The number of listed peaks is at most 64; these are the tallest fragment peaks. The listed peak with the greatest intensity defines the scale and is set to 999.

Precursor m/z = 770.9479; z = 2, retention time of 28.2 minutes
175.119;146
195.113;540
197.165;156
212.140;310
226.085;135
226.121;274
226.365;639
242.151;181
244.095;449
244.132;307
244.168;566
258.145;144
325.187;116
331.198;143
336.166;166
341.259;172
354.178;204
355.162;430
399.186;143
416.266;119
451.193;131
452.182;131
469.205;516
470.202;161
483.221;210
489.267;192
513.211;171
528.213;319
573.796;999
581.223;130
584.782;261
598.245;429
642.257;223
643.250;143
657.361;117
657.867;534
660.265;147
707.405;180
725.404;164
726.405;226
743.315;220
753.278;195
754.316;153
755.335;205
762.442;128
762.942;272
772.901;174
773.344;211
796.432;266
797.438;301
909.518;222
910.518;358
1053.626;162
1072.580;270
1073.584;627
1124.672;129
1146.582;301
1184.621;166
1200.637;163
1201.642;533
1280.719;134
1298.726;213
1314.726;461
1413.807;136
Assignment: KVIQYLAHVASSPK
Reliability: 0.99
Mods: none
Elemental formula: C71H117N19O19
Precursor mass error: +2.6 ppm
Bonds covered: 9 of 13
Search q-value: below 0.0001
Source protein: Myosin-14 (MYH14, Q7Z406)
Residues: 210-223
Protein's organism: Homo sapiens
Order taken from the database: K1-V2, H8-V9, A10-S11, P13-K14
Ion assignments:
244.168 → y2
331.198 → y3
341.259 → b3
489.267 → y5
657.361 → y12²⁺
725.404 → y7
762.442 → precursor-NH3²⁺
796.432 → y8
909.518 → y9
1072.580 → y10
1200.637 → y11

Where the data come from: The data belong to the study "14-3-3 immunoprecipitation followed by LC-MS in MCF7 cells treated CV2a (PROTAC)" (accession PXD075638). The biological source of the sample is Homo sapiens. The sample: strain: MCF7; material: cells; extract: pan-14-3-3 immunoprecipitation. The proteins underwent trypsin digestion. Precursors were fragmented using HCD; instrument: Orbitrap Exploris 480.